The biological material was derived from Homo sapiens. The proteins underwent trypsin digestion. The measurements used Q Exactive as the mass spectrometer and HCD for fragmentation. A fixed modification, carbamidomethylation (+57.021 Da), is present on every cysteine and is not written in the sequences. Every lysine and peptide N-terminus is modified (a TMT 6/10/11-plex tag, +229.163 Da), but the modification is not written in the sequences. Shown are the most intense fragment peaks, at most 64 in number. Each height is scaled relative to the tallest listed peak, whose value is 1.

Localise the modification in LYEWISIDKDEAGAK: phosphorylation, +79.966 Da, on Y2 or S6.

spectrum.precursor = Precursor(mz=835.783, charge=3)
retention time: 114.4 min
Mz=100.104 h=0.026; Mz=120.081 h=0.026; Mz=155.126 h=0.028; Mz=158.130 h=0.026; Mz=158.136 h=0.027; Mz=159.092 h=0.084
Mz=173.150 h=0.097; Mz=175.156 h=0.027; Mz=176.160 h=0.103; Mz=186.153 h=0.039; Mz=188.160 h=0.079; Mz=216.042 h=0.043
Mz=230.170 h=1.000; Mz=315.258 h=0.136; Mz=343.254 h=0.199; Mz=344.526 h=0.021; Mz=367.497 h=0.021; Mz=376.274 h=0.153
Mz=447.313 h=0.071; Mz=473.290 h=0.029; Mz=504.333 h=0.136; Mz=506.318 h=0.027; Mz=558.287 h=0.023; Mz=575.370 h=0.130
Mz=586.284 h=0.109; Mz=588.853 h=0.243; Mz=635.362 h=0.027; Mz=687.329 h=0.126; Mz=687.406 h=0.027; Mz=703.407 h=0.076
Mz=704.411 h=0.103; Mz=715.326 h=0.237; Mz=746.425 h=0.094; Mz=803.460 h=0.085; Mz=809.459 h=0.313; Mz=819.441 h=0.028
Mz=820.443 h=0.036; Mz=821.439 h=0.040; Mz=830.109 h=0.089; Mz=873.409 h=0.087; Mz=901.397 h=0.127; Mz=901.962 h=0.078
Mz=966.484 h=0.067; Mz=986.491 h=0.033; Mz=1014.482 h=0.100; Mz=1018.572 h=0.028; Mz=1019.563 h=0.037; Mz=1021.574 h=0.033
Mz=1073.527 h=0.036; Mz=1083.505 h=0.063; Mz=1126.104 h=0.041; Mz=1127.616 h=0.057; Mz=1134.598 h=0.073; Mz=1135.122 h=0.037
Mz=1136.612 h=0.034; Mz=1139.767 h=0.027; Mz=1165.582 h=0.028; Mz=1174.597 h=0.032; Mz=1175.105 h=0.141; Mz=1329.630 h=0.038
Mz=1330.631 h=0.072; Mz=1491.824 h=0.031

The modification is located at Y2, i.e. LY[Phospho]EWISIDKDEAGAK. With the modification on Y2 there is a fit to b2 at 586.284, b3 at 715.326 and b4 at 901.397; with it on S6 there is not.

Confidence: secure
Explained peaks: 376.274 -> y1, 447.313 -> y2, 504.333 -> y3, 575.370 -> y4, 704.411 -> y5, 819.441 -> y6, 588.853 -> y7²⁺, 1491.824 -> y10, 746.425 -> y10²⁺, 343.254 -> b1, 586.284 -> b2, 715.326 -> b3, 901.397 -> b4, 1014.482 -> b5, 1329.630 -> b8, 1073.527 -> y14-NH3²⁺, 1083.505 -> b6-H2O, 315.258 -> a1, 558.287 -> a2, 687.329 -> a3, 873.409 -> a4, 986.491 -> a5, 830.109 -> precursor-NH3³⁺, 473.290 -> int DK, 159.092 -> imm(W), 216.042 -> imm(Y(ph)), 230.170 -> tag ion